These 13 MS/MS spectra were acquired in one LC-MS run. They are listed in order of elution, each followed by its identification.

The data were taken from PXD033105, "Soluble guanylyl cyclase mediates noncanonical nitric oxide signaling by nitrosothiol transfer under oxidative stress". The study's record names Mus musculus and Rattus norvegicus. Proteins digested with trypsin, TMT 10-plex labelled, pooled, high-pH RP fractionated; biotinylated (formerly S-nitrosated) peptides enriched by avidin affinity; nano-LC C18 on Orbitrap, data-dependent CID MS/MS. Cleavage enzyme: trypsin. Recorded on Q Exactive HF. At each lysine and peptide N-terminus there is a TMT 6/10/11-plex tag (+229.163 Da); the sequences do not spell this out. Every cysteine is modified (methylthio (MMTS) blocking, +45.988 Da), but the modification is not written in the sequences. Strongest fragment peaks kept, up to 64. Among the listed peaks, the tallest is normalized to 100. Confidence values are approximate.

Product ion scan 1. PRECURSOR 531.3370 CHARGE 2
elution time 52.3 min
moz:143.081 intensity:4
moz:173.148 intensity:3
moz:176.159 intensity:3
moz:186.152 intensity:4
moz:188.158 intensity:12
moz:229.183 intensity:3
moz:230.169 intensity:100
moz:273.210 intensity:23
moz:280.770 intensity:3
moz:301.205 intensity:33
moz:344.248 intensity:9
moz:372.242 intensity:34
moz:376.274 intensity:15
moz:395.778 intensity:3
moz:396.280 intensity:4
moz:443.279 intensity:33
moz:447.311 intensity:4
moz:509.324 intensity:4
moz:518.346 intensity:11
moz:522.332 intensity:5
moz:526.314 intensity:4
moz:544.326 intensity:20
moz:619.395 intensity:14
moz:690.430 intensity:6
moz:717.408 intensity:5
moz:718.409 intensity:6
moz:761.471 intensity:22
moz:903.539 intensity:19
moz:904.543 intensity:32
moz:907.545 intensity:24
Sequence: AAATAAK, probability 0.99
Modified residues: only the fixed ones
Monoisotopic mass: 1060.6646 Da
Error: -4.9 ppm
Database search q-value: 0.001
Order taken from the database: none
Fragment annotation:
  230.169 intact tag
  372.242 b2
  443.279 b3
  301.205 b1
  273.210 a1
  761.471 y6
  544.326 b4
  376.274 y1
  619.395 y4
  518.346 y3
  344.248 a2
  690.430 y5
  522.332 precursor-H2O++
  447.311 y2
  526.314 b4-H2O
  143.081 AA internal

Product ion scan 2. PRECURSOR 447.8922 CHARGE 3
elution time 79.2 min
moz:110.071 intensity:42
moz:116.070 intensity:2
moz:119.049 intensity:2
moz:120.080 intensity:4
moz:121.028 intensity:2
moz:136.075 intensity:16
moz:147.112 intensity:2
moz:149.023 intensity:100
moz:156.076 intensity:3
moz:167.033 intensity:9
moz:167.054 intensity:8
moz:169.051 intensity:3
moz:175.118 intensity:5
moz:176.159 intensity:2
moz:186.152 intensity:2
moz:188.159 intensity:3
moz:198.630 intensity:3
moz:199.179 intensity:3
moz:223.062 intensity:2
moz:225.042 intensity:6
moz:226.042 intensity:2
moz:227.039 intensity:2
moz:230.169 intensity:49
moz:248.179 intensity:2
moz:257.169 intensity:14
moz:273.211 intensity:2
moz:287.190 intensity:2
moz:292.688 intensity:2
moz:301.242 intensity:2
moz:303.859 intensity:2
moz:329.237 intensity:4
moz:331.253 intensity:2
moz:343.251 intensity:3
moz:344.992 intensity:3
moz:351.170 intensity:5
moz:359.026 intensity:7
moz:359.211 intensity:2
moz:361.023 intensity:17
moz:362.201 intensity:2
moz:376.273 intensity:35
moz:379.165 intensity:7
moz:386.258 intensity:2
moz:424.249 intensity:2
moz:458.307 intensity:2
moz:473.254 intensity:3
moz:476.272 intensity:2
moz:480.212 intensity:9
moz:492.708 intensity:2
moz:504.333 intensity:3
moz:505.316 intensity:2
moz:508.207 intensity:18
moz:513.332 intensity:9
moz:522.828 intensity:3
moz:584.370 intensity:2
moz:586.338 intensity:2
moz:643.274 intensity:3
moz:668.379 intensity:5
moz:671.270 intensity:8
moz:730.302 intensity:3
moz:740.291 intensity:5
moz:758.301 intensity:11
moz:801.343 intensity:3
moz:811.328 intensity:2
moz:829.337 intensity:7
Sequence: CEYSAHK, probability 0.99
Modified residues: only the fixed ones
Monoisotopic mass: 1340.6623 Da
Error: -5.6 ppm
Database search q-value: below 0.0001
Order taken from the database: none
Fragment annotation:
  230.169 intact tag
  110.071 Imm-H
  376.273 y1
  508.207 b2
  136.075 Imm-Y
  257.169 y2++
  758.301 b4
  513.332 y2
  480.212 a2
  671.270 b3
  829.337 b5
  379.165 b1
  351.170 a1
  740.291 b4-H2O
  643.274 a3
  801.343 a5
  730.302 a4
  473.254 y6-H2O++
  584.370 y3
  811.328 b5-H2O
  292.688 y3++

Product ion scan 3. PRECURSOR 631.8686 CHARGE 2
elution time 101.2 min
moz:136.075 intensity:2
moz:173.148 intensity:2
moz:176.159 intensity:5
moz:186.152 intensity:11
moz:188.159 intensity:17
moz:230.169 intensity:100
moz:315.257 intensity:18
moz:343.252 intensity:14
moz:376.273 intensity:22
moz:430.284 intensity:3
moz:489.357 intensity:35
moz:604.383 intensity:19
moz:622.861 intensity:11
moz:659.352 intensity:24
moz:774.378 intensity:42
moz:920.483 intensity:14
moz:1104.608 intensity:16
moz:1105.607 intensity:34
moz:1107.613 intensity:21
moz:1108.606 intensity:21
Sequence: LSNDDIK, probability 0.99
Modified residues: only the fixed ones
Monoisotopic mass: 1261.7284 Da
Error: -4.5 ppm
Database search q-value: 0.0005
Order taken from the database: N3-D4
Fragment annotation:
  230.169 intact tag
  774.378 b5
  489.357 y2
  659.352 b4
  376.273 y1
  604.383 y3
  315.257 a1
  920.483 y6
  343.252 b1
  622.861 precursor-H2O++
  430.284 b2

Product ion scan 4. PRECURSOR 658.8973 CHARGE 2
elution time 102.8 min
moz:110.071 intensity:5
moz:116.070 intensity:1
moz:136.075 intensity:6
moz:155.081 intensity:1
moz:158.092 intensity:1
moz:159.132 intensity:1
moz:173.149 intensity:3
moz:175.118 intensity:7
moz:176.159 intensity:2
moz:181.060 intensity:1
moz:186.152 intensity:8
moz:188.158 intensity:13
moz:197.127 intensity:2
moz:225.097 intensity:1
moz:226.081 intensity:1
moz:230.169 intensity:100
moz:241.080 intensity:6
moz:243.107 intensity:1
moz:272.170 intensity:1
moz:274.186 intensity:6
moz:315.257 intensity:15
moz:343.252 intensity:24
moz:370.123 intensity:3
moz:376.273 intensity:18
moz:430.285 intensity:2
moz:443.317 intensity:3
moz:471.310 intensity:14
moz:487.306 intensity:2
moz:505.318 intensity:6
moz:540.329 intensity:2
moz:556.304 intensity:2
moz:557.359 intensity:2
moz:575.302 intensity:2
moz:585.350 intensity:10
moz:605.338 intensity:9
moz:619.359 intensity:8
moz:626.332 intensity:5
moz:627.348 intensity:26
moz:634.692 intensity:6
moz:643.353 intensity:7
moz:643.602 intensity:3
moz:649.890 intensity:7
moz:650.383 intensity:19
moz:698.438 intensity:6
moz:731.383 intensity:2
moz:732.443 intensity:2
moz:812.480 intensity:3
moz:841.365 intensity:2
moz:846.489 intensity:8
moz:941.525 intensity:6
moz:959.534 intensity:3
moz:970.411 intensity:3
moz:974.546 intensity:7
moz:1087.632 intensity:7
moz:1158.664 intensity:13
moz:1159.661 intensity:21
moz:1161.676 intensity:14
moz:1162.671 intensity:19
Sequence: LQNLNEK, probability 0.99
Modified residues: only the fixed ones
Monoisotopic mass: 1315.7865 Da
Error: -4.9 ppm
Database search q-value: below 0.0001
Order taken from the database: none
Fragment annotation:
  230.169 intact tag
  343.252 b1
  650.383 precursor-NH3++
  376.273 y1
  315.257 a1
  471.310 b2
  585.350 b3
  846.489 y5
  619.359 y3
  649.890 precursor-H2O++
  974.546 y6
  698.438 b4
  505.318 y2
  941.525 b6
  443.317 a2
  812.480 b5
  557.359 a3
  732.443 y4
  487.306 y2-H2O

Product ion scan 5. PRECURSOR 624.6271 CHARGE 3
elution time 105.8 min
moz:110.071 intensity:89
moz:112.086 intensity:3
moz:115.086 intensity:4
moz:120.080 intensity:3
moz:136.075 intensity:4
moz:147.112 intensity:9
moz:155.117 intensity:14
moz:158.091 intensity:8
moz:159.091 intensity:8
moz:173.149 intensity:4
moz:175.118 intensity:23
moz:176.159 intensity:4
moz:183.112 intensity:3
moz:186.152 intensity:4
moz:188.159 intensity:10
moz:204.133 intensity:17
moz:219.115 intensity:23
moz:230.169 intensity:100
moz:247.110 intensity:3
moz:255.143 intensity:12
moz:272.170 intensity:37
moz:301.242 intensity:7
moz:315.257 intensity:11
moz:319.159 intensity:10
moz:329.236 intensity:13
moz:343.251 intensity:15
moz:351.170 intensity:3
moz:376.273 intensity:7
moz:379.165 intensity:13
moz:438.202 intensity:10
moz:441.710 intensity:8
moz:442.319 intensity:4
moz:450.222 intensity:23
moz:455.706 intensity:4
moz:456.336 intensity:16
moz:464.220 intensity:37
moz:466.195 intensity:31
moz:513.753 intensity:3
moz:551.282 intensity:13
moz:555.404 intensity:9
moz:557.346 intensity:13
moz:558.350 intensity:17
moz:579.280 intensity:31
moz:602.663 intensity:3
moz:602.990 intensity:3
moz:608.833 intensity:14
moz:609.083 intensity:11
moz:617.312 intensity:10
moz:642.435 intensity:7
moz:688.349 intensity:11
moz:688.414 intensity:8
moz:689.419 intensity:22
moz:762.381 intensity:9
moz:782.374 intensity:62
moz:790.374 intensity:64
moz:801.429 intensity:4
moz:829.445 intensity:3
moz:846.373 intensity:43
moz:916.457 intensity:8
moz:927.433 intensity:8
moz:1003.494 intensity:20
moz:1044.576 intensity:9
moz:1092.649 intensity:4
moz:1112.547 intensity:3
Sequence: CSLPNHVPSM[Oxidation]GGEPR, probability 0.99
Modified residues: oxidation on M10
Monoisotopic mass: 1870.8691 Da
Error: -5.1 ppm
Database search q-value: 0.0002
Order taken from the database: P4-N5, P8-E13
Fragment annotation:
  230.169 intact tag
  110.071 Imm-H
  790.374 b5
  782.374 y8-CH4SO
  846.373 y8
  464.220 b6++
  272.170 y2
  579.280 b3
  466.195 b2
  175.118 y1
  551.282 a3
  379.165 b1
  255.143 y2-NH3
  438.202 a2
  762.381 a5
  158.091 y1-NH3
  927.433 b6
  455.706 b6-NH3++
  351.170 a1
  112.086 Imm-R-NH3
  513.753 b7++

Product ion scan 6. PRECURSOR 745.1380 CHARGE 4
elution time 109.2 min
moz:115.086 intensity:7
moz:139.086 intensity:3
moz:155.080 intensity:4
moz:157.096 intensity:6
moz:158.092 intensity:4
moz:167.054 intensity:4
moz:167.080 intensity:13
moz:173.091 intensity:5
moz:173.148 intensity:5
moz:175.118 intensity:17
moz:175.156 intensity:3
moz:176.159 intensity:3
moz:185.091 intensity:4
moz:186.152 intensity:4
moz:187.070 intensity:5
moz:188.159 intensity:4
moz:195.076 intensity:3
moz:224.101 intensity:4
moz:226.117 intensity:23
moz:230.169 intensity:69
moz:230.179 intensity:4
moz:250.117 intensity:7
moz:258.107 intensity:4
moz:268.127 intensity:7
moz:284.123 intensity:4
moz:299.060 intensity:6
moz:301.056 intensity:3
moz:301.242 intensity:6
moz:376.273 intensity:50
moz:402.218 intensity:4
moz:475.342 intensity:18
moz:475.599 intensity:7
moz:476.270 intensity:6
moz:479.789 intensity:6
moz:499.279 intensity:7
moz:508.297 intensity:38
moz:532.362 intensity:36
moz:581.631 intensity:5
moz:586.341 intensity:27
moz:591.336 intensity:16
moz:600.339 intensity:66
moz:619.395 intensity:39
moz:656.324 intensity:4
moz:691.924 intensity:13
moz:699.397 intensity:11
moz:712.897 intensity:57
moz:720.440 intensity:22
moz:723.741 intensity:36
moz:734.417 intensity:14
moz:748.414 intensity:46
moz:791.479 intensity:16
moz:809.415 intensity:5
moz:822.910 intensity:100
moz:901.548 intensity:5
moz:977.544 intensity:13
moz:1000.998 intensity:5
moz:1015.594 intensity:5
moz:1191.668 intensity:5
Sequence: KGEQGGPSPQACPSTAGEATSGVK, probability 0.99
Modified residues: only the fixed ones
Monoisotopic mass: 2976.5253 Da
Error: -0.8 ppm
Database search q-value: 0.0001
Order taken from the database: K1-Q4, P7-S8, P9-Q10, P13-A16, G17-E18
Fragment annotation:
  822.910 b12++
  230.169 intact tag
  600.339 b8++
  712.897 b10++
  376.273 y1
  748.414 b11++
  619.395 y4
  508.297 b6++
  532.362 y3
  226.117 PQ internal
  720.440 y5
  475.342 y2
  791.479 y6
  591.336 b8-H2O++
  167.080 PS-H2O internal
  977.544 y8
  479.789 b5++
  157.096 GV internal
  1000.998 b16++
  173.091 TA internal
  1015.594 b6
  901.548 b4
  187.070 GE internal
  185.091 PS internal
  258.107 EQ internal
  155.080 GP internal

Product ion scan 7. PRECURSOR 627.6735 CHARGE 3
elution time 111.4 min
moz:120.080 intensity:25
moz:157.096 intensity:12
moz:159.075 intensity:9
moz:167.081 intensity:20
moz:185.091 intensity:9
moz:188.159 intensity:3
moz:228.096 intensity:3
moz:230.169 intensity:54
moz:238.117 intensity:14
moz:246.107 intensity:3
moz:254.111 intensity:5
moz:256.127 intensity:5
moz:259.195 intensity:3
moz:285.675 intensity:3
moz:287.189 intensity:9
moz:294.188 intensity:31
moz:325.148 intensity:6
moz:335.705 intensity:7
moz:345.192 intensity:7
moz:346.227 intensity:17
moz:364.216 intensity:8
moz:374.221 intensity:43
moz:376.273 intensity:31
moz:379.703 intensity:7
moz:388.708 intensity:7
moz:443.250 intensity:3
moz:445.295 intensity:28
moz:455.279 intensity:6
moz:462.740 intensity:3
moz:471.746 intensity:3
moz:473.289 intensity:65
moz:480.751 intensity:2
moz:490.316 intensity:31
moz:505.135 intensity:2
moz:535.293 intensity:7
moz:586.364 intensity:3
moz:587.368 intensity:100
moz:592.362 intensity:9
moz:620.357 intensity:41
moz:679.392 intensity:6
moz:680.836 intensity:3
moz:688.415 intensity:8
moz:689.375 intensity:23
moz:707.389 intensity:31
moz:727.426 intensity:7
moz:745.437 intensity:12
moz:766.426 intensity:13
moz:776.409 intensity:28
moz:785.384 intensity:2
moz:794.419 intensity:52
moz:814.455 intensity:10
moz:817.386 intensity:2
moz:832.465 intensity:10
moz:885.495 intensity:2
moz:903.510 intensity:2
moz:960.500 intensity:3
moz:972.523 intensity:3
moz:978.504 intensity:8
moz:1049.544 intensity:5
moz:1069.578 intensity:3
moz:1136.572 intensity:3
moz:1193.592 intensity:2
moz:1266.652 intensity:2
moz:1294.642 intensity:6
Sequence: GSVFSSPSASGTPNK, probability 0.99
Modified residues: only the fixed ones
Monoisotopic mass: 1880.0045 Da
Error: -3.1 ppm
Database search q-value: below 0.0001
Order taken from the database: P7-S8
Fragment annotation:
  587.368 y3
  473.289 b3
  230.169 intact tag
  794.419 b6
  374.221 b2
  620.357 b4
  707.389 b5
  376.273 y1
  490.316 y2
  294.188 y3++
  445.295 a3
  776.409 b6-H2O
  120.080 Imm-F
  689.375 b5-H2O
  167.081 SP-H2O internal
  346.227 a2
  238.117 PSA-H2O internal
  766.426 a6
  745.437 y5
  157.096 SP-CO internal
  832.465 y6
  814.455 y6-H2O
  185.091 SP internal
  592.362 a4
  287.189 b1
  159.075 SA internal
  364.216 y5-H2O++
  688.415 y4
  978.504 b8
  727.426 y5-H2O
  335.705 y4-H2O++
  535.293 y9-H2O++
  1294.642 b12
  679.392 a5
  455.279 b3-H2O
  256.127 PSA internal
  1049.544 b9
  285.675 y3-NH3++
  246.107 SAS internal
  228.096 SAS-H2O internal
  1069.578 y9-H2O
  960.500 b8-H2O
  1136.572 b10
  972.523 y8-H2O
  443.250 y7-H2O++
  259.195 a1
  1193.592 b11
  903.510 y7
  1266.652 a12
  885.495 y7-H2O

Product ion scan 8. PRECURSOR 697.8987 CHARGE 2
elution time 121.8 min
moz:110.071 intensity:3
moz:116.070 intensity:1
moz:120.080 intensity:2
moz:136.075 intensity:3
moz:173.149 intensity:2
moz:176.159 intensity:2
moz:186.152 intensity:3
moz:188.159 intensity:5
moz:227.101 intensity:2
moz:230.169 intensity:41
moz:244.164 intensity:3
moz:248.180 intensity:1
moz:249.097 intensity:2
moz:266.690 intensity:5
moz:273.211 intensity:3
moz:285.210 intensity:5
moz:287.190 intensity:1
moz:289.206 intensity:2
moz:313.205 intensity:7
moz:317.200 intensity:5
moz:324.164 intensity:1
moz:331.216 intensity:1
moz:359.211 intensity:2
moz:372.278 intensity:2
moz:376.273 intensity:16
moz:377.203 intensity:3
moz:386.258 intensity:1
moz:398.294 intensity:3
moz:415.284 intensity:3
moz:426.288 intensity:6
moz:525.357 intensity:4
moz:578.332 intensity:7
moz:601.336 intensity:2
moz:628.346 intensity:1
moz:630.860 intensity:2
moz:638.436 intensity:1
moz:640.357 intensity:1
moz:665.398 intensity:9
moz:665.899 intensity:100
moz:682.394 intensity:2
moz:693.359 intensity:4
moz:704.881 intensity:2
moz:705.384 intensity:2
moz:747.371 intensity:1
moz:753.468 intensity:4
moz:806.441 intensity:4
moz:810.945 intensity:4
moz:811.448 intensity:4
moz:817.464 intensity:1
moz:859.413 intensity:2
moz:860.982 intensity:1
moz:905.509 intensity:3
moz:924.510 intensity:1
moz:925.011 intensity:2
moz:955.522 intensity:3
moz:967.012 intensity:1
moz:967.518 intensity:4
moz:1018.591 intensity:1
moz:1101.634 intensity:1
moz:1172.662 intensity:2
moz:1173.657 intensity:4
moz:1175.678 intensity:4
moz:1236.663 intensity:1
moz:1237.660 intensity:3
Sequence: M[Oxidation]LVLDSDK, probability 0.90
Modified residues: oxidation on M1
Monoisotopic mass: 1393.7892 Da
Error: -4.6 ppm
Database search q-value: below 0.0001
Order taken from the database: S6-D7
Fragment annotation:
  665.899 precursor-CH4SO++
  230.169 intact tag
  376.273 y1
  578.332 y3
  426.288 b2-CH4SO
  753.468 b5-CH4SO
  525.357 b3-CH4SO
  806.441 y5
  693.359 y4
  955.522 b7-CH4SO
  905.509 y6
  377.203 b1
  638.436 b4-CH4SO
  817.464 b5
  1018.591 y7

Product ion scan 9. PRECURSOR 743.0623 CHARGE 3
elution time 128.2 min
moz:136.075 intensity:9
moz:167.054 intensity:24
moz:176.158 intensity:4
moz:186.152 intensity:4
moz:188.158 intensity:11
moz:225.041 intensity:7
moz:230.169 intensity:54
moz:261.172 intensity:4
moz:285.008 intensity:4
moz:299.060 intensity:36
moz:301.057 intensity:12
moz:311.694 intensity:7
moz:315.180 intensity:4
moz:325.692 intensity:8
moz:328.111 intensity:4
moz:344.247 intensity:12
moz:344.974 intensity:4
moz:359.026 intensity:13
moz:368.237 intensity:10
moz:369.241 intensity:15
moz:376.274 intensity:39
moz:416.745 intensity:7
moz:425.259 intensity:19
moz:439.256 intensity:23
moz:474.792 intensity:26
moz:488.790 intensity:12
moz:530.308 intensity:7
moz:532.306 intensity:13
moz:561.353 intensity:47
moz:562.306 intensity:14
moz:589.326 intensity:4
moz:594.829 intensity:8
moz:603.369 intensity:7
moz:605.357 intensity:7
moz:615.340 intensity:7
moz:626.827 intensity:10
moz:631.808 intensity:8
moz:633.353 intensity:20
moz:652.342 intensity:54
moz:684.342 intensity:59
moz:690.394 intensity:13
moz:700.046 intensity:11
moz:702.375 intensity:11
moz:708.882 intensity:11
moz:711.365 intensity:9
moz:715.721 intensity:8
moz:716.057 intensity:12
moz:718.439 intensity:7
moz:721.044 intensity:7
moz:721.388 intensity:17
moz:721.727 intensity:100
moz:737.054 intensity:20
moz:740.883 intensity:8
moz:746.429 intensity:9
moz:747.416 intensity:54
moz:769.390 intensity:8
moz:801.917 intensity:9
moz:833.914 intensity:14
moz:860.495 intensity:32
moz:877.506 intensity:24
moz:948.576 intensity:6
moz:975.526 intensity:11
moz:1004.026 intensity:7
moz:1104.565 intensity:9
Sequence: RYTLNVM[Oxidation]EDLGEGQK, probability 0.99
Modified residues: oxidation on M7
Monoisotopic mass: 2226.1720 Da
Error: -3.1 ppm
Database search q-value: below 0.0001
Order taken from the database: R1-T3, L4-N5, G13-Q14
Fragment annotation:
  721.727 precursor-CH4SO+++
  684.342 b9++
  230.169 intact tag
  747.416 y5
  561.353 y3
  376.274 y1
  860.495 y6
  877.506 b5
  439.256 b5++
  633.353 b3-NH3
  737.054 precursor-H2O+++
  833.914 b12++
  562.306 b7++
  690.394 y4
  532.306 b2-NH3
  488.790 b6++
  975.526 y7
  626.827 b8++
  746.429 b4-NH3
  1104.565 y8
  136.075 Imm-Y
  740.883 b10++
  325.692 b3++
  769.390 b11++

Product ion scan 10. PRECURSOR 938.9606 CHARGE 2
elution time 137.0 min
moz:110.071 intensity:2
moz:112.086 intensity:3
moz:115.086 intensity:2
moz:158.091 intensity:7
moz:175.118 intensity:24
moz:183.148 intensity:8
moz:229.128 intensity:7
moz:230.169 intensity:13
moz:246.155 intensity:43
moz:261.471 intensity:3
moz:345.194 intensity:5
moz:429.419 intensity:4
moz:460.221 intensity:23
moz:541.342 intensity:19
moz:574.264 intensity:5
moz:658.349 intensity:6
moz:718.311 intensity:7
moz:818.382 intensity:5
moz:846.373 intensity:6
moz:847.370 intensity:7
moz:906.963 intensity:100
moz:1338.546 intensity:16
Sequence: DDNSGQM[Oxidation]LLPLSDAR, probability 0.99
Modified residues: oxidation on M7
Monoisotopic mass: 1875.9199 Da
Error: -7.1 ppm
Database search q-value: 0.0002
Order taken from the database: S4-G5, M7-L9, P10-D13
Fragment annotation:
  906.963 precursor-CH4SO++
  246.155 y2
  175.118 y1
  460.221 b2
  230.169 intact tag
  158.091 y1-NH3
  718.311 b5
  229.128 y2-NH3
  658.349 y6
  846.373 b6
  345.194 b1
  574.264 b3
  818.382 a6
  112.086 Imm-R-NH3

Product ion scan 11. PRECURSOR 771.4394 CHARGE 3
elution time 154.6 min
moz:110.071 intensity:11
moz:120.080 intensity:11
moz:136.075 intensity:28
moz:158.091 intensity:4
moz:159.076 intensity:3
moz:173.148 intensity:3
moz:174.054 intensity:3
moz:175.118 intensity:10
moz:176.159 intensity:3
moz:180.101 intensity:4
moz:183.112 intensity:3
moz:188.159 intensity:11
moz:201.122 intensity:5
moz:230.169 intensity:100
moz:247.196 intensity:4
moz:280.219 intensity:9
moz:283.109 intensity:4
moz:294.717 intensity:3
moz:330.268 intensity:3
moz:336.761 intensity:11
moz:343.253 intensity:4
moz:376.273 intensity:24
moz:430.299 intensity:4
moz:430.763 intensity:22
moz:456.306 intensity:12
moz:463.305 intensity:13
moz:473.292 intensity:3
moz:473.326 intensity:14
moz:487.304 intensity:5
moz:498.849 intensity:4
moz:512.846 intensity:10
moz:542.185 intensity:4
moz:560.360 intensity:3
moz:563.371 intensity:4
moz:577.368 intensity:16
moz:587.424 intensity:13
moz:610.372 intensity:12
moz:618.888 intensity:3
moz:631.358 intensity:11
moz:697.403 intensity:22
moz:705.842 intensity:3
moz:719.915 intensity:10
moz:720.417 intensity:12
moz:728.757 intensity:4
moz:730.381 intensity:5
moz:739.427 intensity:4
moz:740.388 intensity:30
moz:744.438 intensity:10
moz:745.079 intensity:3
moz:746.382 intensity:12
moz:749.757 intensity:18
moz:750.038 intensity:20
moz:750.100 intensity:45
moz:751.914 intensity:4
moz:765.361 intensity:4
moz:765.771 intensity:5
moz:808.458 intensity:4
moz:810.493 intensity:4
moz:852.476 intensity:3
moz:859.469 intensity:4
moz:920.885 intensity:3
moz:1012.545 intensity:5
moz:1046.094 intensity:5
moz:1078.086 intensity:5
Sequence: KIPNIEM[Oxidation]SDLSFSK, probability 0.99
Modified residues: oxidation on M7
Monoisotopic mass: 2311.3066 Da
Error: -4.4 ppm
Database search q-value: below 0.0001
Order taken from the database: I2-N4, S8-D9
Fragment annotation:
  230.169 intact tag
  750.100 precursor-CH4SO+++
  376.273 y1
  697.403 y4
  577.368 b6++
  587.424 b1
  463.305 y2
  456.306 b4++
  610.372 y3
  120.080 Imm-F
  512.846 b5++
  1012.545 y7
  810.493 y5
  751.914 b9++
  808.458 b10++

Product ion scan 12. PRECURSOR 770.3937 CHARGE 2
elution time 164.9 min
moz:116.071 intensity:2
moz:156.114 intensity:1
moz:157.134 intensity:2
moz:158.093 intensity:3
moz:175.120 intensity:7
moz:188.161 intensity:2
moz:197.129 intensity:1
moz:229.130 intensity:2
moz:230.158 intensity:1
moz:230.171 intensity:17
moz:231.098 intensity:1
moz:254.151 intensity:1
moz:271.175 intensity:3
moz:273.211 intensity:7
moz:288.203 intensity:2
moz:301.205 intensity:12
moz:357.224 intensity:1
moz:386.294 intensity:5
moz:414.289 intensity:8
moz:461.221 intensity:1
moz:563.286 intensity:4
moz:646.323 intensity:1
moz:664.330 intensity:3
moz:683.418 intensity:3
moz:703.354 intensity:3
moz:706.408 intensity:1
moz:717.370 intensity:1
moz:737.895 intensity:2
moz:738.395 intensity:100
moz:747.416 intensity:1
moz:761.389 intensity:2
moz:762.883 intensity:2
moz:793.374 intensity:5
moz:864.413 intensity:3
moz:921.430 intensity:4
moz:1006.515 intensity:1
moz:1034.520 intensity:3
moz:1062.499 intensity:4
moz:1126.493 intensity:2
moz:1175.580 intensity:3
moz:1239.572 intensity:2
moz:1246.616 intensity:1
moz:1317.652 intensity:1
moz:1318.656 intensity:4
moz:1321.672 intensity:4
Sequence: AICTEAGLM[Oxidation]ALR, probability 0.99
Modified residues: oxidation on M9
Monoisotopic mass: 1538.7822 Da
Error: -6.1 ppm
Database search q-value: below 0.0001
Order taken from the database: M9-A10
Fragment annotation:
  738.395 precursor-CH4SO++
  230.171 intact tag
  301.205 b1
  414.289 b2
  175.120 y1
  273.211 a1
  386.294 a2
  793.374 b5
  1062.499 y10-CH4SO
  921.430 b7
  563.286 b3
  683.418 y7-CH4SO
  158.093 y1-NH3
  1034.520 b8
  1175.580 y11-CH4SO
  664.330 b4
  864.413 b6
  271.175 y2-NH3
  1239.572 y11
  1126.493 y10
  761.389 precursor-H2O++
  288.203 y2
  646.323 b4-H2O
  1006.515 a8
  747.416 y7

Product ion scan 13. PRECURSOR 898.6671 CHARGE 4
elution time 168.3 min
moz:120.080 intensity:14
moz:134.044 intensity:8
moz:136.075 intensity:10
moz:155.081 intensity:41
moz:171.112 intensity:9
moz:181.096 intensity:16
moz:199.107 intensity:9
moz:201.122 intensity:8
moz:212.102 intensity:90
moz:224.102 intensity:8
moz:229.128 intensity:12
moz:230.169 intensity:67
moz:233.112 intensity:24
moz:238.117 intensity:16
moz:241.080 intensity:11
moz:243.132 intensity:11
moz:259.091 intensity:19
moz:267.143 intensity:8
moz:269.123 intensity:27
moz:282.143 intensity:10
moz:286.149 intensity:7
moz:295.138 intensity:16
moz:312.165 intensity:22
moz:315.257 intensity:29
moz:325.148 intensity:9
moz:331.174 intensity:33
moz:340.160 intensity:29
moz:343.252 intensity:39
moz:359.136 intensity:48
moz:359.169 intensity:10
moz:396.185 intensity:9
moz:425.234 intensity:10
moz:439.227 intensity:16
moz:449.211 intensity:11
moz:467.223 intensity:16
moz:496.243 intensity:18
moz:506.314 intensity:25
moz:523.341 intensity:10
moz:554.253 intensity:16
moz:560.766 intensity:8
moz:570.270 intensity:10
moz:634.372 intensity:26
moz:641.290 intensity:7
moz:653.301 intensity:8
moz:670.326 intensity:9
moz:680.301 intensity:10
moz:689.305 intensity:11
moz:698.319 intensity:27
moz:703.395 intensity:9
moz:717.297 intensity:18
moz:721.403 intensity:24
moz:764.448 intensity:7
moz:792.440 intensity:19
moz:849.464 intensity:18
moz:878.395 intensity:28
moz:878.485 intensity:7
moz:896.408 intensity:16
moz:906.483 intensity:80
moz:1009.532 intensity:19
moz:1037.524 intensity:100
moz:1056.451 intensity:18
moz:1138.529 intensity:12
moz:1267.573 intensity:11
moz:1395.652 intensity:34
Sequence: LYQSAGGMPGGM[Oxidation]PGGFPGGGAPPSGGASSGPTIEEVD, probability 0.90
Modified residues: oxidation on M12
Monoisotopic mass: 3590.6497 Da
Error: -2.9 ppm
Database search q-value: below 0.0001
Order taken from the database: P9-M12, P13-E35
Fragment annotation:
  1037.524 b8
  212.102 PGG internal
  906.483 b7
  230.169 intact tag
  359.136 PGGM[Oxidation] internal
  343.252 b1
  1395.652 b12
  340.160 PGGGA internal
  315.257 a1
  269.123 PGGG internal
  634.372 b3
  506.314 b2
  721.403 b4
  233.112 y2
  1009.532 a8
  792.440 b5
  849.464 b6
  467.223 PPSGGA internal
  120.080 Imm-F
  359.169 PGGF internal
  282.143 PPS internal
  136.075 Imm-Y
  570.270 PTIEE internal
  396.185 PPSGG internal
  703.395 b4-H2O
  134.044 y1
  878.485 a7
  764.448 a5